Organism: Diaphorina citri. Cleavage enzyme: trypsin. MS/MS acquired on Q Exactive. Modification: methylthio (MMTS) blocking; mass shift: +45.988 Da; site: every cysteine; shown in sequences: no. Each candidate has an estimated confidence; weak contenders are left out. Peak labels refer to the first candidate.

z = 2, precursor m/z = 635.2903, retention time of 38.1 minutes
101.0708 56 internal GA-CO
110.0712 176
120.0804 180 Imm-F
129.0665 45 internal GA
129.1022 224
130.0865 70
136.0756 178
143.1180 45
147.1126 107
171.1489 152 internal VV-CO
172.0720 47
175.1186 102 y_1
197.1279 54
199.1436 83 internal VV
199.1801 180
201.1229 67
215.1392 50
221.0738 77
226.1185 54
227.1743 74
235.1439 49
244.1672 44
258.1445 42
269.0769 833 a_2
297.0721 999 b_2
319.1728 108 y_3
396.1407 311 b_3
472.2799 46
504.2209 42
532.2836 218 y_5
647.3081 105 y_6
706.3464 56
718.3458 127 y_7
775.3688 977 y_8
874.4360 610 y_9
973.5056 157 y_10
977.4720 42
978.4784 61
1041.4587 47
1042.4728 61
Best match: CFVVGADNVGSR
Assignment confidence: 99%
PTMs: only the fixed ones; Molecular formula: C52H84N16O17S2; Mass error: +1.5 ppm; Bond coverage: 8 of 11; Organism: Diaphorina citri; Stretches of unproven order: C1-F2, N8-V9, G10-S11